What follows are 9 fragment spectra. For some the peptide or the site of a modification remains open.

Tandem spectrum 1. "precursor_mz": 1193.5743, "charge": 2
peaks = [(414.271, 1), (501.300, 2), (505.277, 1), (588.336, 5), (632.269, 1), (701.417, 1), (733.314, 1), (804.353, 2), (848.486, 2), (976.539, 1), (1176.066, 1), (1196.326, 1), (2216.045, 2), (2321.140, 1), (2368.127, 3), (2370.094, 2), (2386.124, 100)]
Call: VAM[Oxidation]QDATAQM[Dioxidation]AMLQFISSGLPK
Conf.: 40%
Close rivals: -
Neutral mass: 2385.134 Da
What each peak is: 414.27 [y4+]; 501.30 [y5+]; 588.34 [y6+]; 701.42 [y7+]; 848.49 [y8+]; 976.54 [y9+]; 2216.05 [y20+]; 632.27 [b6+]; 733.31 [b7+]; 804.35 [b8+]; 2386.12 [p+]

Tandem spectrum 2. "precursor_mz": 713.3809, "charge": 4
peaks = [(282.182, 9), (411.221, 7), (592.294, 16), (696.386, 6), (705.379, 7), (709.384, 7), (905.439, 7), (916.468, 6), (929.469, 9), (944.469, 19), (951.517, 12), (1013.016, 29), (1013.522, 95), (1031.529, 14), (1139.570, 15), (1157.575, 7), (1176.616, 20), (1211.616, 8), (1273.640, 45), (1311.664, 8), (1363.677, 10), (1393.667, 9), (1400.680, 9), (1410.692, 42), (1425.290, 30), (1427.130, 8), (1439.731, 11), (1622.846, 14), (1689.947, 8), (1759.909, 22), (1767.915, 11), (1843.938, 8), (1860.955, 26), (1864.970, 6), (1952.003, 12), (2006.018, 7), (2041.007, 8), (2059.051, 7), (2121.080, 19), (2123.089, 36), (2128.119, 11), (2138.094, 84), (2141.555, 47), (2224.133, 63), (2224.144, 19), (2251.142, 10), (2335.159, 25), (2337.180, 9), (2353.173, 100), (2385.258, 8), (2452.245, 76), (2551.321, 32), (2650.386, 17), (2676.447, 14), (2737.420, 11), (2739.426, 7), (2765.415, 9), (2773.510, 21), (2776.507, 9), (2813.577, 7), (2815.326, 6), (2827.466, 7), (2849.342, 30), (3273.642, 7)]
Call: ISVVVETVYTHVLHPYPT[Dehydrated]QITQSEK
Conf.: 85%
Close rivals: -
Modifications: dehydration on T18; Neutral mass: 2849.494 Da
What each peak is: 592.29 [y5+]; 705.38 [y6+]; 916.47 [y8+]; 1013.52 [y9+]; 1273.64 [y11+]; 1410.69 [y12+]; 1622.85 [y14+]; 1759.91 [y15+]; 1860.96 [y16+]; 2123.09 [y18+]; 2224.14 [y19+]; 2353.17 [y20+]; 2452.25 [y21+]; 2551.32 [y22+]; 2650.39 [y23+]; 2737.42 [y24+]; 1393.67 [y12-NH3+]; 1843.94 [y16-NH3+]; 2006.02 [y17-H2O+]; 2335.16 [y20-H2O+]; 282.18 [b3-H2O+]; 2128.12 [b19-H2O+]

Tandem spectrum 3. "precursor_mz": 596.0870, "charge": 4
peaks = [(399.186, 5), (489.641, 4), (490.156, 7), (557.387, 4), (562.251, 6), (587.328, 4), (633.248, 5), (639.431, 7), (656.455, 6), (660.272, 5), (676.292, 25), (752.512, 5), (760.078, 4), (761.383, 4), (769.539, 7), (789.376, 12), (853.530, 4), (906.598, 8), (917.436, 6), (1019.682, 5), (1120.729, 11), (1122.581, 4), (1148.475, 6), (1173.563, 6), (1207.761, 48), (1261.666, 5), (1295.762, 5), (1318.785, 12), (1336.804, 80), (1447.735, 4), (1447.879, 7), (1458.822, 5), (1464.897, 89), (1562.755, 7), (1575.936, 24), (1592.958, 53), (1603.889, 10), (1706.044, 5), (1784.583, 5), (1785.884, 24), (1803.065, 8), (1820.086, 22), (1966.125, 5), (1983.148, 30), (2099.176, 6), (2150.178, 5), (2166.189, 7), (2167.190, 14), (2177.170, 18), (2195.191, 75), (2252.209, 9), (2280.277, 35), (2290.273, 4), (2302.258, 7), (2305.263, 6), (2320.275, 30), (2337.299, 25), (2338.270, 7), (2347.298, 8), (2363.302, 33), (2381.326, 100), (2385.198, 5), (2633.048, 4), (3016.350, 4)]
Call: T[Dehydrated]LSDYNIQKESTLHLVLRLR
Conf.: 40%
Close rivals: TLS[Dehydrated]DYNIQKESTLHLVLRLR (30%); TLSD[Dehydrated]YNIQKESTLHLVLRLR (20%)
The site of the modification is ambiguous.
Neutral mass: 2380.319 Da
What each peak is (top candidate): 557.39 [y4+]; 656.46 [y5+]; 769.54 [y6+]; 906.60 [y7+]; 1019.68 [y8+]; 1120.73 [y9+]; 1207.76 [y10+]; 1336.80 [y11+]; 1464.90 [y12+]; 1592.96 [y13+]; 1706.04 [y14+]; 853.53 [y14++]; 1820.09 [y15+]; 1983.15 [y16+]; 399.19 [b4+]; 562.25 [b5+]; 676.29 [b6+]; 789.38 [b7+]; 917.44 [b8+]; 639.43 [y5-NH3+]; 752.51 [y6-NH3+]; 1318.79 [y11-H2O+]; 1447.88 [y12-NH3+]; 1575.94 [y13-NH3+]; 1803.07 [y15-NH3+]; 1966.13 [y16-NH3+]; 2167.19 [y18-H2O+]; 2280.28 [y19-H2O+]; 761.38 [a7+]; 2381.33 [p+]

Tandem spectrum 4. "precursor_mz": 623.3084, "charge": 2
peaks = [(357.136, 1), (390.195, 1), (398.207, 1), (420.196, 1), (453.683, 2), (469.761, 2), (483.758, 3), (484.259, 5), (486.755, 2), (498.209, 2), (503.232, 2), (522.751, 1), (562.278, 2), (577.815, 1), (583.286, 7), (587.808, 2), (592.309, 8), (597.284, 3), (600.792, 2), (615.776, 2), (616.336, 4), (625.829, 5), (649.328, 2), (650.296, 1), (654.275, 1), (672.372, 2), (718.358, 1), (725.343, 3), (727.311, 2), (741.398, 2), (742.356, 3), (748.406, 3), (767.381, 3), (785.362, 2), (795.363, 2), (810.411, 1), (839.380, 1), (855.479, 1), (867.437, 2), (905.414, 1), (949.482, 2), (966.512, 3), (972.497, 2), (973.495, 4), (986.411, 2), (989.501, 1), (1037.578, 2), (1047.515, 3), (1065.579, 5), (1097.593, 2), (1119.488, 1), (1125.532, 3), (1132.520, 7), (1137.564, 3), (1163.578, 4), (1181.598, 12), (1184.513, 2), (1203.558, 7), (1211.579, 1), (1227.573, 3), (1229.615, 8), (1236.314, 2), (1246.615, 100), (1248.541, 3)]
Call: IC[Carbamidomethyl]SHVQNM[Oxidation]IK
Conf.: 85%
Close rivals: -
Modifications: carbamidomethylation on C2 and oxidation on M8; Neutral mass: 1244.602 Da; Termini: one end was not made by the enzyme
What each peak is: 649.33 [y5+]; 748.41 [y6+]; 972.50 [y8+]; 486.76 [y8++]; 1132.52 [y9+]; 498.21 [b4+]; 597.28 [b5+]; 725.34 [b6+]; 839.38 [b7+]; 420.20 [b7++]; 986.41 [b8+]

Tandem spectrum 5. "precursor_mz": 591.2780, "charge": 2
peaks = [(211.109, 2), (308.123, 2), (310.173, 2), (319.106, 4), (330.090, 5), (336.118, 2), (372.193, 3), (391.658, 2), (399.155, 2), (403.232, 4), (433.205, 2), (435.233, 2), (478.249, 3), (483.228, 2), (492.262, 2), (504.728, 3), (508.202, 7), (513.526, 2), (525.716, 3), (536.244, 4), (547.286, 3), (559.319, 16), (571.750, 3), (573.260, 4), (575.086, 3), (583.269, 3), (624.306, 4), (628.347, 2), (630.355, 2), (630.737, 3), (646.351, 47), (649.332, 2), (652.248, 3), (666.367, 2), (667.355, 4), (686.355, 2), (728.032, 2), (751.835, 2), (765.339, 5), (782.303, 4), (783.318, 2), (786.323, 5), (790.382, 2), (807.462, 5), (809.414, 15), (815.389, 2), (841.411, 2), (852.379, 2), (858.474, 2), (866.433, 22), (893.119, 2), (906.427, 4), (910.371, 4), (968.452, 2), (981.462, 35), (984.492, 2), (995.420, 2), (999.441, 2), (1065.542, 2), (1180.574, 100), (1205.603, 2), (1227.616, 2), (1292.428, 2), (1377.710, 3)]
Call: AEDGYSGVEVR
Conf.: 99%
Close rivals: -
Modifications: none; Neutral mass: 1180.541 Da; Termini: one end was not made by the enzyme
What each peak is: 403.23 [y3+]; 559.32 [y5+]; 646.35 [y6+]; 809.41 [y7+]; 866.43 [y8+]; 981.46 [y9+]; 308.12 [internal-GYS]; 336.12 [internal-DGY]

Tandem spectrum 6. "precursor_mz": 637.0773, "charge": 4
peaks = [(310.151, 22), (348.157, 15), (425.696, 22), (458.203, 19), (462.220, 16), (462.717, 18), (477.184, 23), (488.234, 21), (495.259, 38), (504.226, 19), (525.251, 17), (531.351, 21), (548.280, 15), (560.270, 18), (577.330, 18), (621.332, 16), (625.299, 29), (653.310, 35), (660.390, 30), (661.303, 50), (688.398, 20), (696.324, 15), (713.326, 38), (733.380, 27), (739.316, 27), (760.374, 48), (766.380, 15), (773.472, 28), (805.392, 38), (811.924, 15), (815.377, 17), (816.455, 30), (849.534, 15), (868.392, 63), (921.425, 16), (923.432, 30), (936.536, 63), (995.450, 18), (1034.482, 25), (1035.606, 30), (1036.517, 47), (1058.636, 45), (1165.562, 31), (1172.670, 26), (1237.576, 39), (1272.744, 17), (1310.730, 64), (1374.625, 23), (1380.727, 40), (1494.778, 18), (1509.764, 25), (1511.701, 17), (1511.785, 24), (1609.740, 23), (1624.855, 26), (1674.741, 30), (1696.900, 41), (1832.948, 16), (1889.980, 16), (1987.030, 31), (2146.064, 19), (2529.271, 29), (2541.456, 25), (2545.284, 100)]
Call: ALSDHHVYLEGTLLKPNM[Oxidation]VTPGH
Conf.: 85%
Close rivals: -
Modifications: oxidation on M18; Neutral mass: 2544.280 Da; Termini: one end was not made by the enzyme
What each peak is: 310.15 [y3+]; 868.39 [y8+]; 1380.73 [y13+]; 1509.76 [y14+]; 811.92 [y15++]; 661.30 [b6+]; 760.37 [b7+]; 923.43 [b8+]; 462.22 [b8++]; 1036.52 [b9+]; 1165.56 [b10+]; 425.70 [y8-H2O++]; 653.31 [b12-H2O++]; 2545.28 [p+]; 348.16 [internal-M[Oxidation]VT]; 458.20 [internal-PNM[Oxidation]V]; 477.18 [internal-SDHH]; 462.72 [b8++ M+1]

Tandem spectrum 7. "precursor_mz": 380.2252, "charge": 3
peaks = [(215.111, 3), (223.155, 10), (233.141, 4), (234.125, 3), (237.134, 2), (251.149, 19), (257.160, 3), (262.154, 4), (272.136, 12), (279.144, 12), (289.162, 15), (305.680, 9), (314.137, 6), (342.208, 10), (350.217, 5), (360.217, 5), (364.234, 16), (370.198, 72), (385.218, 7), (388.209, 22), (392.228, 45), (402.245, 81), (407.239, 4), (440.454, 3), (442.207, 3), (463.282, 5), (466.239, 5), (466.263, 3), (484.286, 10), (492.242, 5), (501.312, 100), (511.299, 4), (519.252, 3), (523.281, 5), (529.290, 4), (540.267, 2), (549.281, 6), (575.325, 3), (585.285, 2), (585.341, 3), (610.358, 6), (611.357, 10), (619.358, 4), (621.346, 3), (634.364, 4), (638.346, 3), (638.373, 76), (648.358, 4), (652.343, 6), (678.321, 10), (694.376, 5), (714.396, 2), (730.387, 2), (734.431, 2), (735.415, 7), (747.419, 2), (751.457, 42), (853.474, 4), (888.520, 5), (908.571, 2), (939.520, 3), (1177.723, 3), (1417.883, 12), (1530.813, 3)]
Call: HIHLHVLGGR
Conf.: 95%
Close rivals: -
Modifications: none; Neutral mass: 1137.654 Da
What each peak is: 289.16 [y3+]; 402.25 [y4+]; 501.31 [y5+]; 638.37 [y6+]; 751.46 [y7+]; 888.52 [y8+]; 251.15 [b2+]; 388.21 [b3+]; 638.35 [b5+]; 215.11 [y2-NH3+]; 272.14 [y3-NH3+]; 385.22 [y4-NH3+]; 484.29 [y5-NH3+]; 621.35 [y6-NH3+]; 734.43 [y7-NH3+]; 233.14 [b2-H2O+]; 370.20 [b3-H2O+]; 223.16 [a2+]; 360.22 [a3+]; 610.36 [a5+]; 237.13 [internal-HV]; 350.22 [internal-LHV]; 364.23 [internal-IHL]; 407.24 [internal-HVLG]

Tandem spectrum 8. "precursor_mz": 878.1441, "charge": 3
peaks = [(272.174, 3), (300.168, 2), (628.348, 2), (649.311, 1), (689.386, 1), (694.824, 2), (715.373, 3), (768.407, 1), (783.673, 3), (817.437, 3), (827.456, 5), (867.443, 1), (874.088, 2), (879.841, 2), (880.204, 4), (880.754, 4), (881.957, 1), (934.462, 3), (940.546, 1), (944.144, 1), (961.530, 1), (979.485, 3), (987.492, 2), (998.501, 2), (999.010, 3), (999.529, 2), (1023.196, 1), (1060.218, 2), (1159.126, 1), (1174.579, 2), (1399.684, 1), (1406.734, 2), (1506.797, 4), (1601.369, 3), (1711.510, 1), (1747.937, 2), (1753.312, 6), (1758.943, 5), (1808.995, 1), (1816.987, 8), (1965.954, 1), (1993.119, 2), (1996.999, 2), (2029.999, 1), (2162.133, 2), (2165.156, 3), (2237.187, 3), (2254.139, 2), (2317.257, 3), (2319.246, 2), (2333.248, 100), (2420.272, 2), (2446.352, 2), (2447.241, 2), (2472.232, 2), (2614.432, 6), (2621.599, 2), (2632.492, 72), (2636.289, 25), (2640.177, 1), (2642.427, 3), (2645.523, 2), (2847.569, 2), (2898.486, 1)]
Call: WLPAGDALLQM[Dioxidation]ITIHLPSPVTAQK
Conf.: 35%
Close rivals: -
Neutral mass: 2631.410 Da
What each peak is: 827.46 [y8+]; 940.55 [y9+]; 1809.00 [y16+]; 961.53 [y17++]; 1993.12 [y18+]; 2165.16 [y20+]; 2333.25 [y22+]; 2446.35 [y23+]; 300.17 [b2+]; 272.17 [a2+]

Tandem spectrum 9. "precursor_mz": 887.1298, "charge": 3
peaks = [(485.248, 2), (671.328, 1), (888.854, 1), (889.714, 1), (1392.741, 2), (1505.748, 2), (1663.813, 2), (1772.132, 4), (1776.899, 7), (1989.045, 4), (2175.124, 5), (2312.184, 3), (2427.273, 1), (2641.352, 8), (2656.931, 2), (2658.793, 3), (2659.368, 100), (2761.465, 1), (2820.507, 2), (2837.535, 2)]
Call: YALHWLVLGTHTSDEQNHLVVAR
Conf.: 90%
Close rivals: -
Modifications: none; Neutral mass: 2658.368 Da; Termini: one end was not made by the enzyme
What each peak is: 1505.75 [y13+]; 1663.81 [y15+]; 1776.90 [y16+]; 1989.05 [y18+]; 2175.12 [y19+]; 2312.18 [y20+]; 485.25 [b4+]; 671.33 [b5+]; 1392.74 [b12+]; 2659.37 [p+]

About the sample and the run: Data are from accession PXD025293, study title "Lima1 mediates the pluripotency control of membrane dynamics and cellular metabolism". This one is from Mus musculus. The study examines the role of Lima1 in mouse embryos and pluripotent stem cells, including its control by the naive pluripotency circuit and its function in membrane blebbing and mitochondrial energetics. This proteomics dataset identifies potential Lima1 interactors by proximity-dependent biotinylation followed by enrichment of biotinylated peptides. Proximity-biotinylated lysates (1 mg) digested with LysC/trypsin; biotinylated peptides enriched with anti-biotin antibody beads; C18 Stage tips; nanoElute C18 90 min gradient; timsTOF Pro positive mode PASEF. The proteins were cleaved with trypsin. The instrument in this experiment was timsTOF Pro. Peaks come from MaxQuant's processed lists, in which most multiply charged fragments are given as 1+.